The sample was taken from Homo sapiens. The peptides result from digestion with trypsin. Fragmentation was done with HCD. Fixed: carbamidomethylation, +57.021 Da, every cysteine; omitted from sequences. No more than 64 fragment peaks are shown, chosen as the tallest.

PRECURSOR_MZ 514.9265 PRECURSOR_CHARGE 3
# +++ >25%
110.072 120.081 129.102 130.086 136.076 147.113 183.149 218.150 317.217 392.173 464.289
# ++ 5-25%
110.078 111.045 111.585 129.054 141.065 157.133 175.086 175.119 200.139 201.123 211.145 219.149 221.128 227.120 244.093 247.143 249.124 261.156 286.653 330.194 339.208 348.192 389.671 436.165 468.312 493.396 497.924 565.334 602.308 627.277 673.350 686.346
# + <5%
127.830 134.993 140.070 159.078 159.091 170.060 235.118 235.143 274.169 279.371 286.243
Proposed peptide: (+43.01)-CLHPLANETFVAK, 0.90
Modifications: carbamylation on the N-terminus | Calculated mass: 1541.7660 Da | Share of listed intensity explained: 69% | Cleavages seen: 5 of 12 | Protein: Four and a half LIM domains protein 1 (FHL1, Q13642) | Protein positions: 71-83 | Taxon: Homo sapiens | Observed mass: 1541.758 Da | Order taken from the database: C1-E8
Assignments: {"110.072": "immonium H", "120.081": "immonium F", "129.102": "y1-H2O", "130.086": "y1-NH3", "147.113": "y1", "183.149": "int. PL-CO", "200.139": "y2-H2O", "201.123": "y2-NH3", "211.145": "int. PL", "218.150": "y2", "219.149": "int. FV-CO", "221.128": "int. TF-CO", "235.118": "int. HP", "244.093": "int. NE", "247.143": "int. FV", "249.124": "int. TF", "317.217": "y3", "348.192": "int. TFV", "464.289": "y4", "565.334": "y5"}